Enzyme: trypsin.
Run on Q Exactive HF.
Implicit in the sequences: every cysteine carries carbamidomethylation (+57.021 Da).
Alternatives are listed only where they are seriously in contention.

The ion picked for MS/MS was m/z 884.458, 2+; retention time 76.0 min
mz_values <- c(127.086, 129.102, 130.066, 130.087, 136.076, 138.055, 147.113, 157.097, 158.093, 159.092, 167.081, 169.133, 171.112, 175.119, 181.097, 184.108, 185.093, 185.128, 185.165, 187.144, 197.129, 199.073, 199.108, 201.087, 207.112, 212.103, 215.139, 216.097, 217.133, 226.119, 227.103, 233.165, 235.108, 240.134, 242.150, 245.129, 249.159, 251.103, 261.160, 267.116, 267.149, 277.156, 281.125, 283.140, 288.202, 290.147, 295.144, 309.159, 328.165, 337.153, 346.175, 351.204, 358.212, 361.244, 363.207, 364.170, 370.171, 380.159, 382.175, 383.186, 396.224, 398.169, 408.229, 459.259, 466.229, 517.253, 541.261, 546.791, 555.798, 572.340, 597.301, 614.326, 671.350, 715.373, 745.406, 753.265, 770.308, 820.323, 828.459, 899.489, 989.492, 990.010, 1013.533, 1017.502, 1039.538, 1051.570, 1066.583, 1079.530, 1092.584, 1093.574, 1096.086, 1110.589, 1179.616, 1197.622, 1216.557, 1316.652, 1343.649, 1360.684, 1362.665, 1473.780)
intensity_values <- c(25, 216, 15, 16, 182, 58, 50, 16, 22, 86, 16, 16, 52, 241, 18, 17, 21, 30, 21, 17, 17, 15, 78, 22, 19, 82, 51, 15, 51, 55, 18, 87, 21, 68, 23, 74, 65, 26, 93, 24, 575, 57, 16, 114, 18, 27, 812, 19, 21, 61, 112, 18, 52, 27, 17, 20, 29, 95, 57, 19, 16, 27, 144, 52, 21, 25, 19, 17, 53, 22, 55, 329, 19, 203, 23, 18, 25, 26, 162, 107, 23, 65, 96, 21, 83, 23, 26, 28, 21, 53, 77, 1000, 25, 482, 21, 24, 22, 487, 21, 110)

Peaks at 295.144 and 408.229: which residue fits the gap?
Gap of 113.085 observed, consistent with residue mass 113.084 for leucine or isoleucine (L/I).

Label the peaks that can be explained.
y1 175.119, y2 290.147, y5 614.326, y6 715.373, y7 828.459, y8 899.489, y9 1013.533, y10 1110.589, y10 2+ 555.798, y11 1197.622, y12 1360.684, y13 1473.780, b2 295.144, b3 408.229, y1-NH3 158.093, y5-NH3 597.301, y10-H2O 1092.584, y10-NH3 1093.574, y10-H2O 2+ 546.791, y11-H2O 1179.616, y12-NH3 1343.649, b12-NH3 1362.665, a2 267.149, int(SP-CO) 157.097, int(SP-H2O) 167.081, int(TP-CO) 171.112, int(TP-H2O) 181.097, int(PN-CO) 184.108, int(SP) 185.093, int(AL) 185.128, int(LT-CO) 187.144, int(LT-H2O) 197.129, int(TP) 199.108, int(PN) 212.103, int(LT) 215.139, int(PQ) 226.119, int(FI-CO) 233.165, int(IY-CO) 249.159, int(YS) 251.103, int(FI) 261.160, int(IY) 277.156, int(PNA) 283.140, int(SPNA) 370.171, int(PNAL) 396.224, immonium Y 136.076

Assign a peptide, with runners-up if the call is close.
#1 FFIYSPNALTPQVDR (very high, 99%)

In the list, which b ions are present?
b2 and b3.

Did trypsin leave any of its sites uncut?
No site was missed.

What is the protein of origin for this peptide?
Acetyl-CoA hydrolase (DPMN_118906, A0A9D4JRH9), residues 24 to 38.